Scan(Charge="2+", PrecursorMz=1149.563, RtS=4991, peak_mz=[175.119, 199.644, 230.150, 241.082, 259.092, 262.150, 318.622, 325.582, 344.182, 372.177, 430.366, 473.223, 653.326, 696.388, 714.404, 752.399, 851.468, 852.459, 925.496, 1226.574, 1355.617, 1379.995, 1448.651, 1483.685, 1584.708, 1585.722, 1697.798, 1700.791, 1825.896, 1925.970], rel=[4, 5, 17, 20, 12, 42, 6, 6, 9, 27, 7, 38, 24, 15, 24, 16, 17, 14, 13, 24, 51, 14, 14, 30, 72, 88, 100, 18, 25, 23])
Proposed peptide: [Acetyl]-SEITKLTQEEMDVVIYDSR - 99%
PTMs: acetylation on the N-terminus
Elemental formula: C98H160N24O37S
Intensity explained: 86%
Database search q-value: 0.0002
From protein: Uncharacterized protein (CAALFM_C704140CA, A0A1D8PRI6)
Residues: 2-20
Organism: Candida albicans
Fragment matches:
y14: 1697.80
y13 13C: 1585.72
y13: 1584.71
y11: 1355.62
y2: 262.15
b4: 473.22
y12: 1483.69
b3: 372.18
y15: 1825.90
b6: 714.40
y10: 1226.57
y5: 653.33
b2-18: 241.08
y7: 851.47
int(TK): 230.15
y6: 752.40
b6-18: 696.39
b8-18: 925.50
b2: 259.09
a3: 344.18
y1: 175.12

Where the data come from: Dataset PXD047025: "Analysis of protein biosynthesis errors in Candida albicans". Organism(s): Candida albicans. Recorded for this sample: strain: T0; genotype: wild type; material: cells; medium: YPD; time: exponential phase (OD 1.0-1.5). Digestion of the proteins employed trypsin. Analysis was carried out on Q Exactive.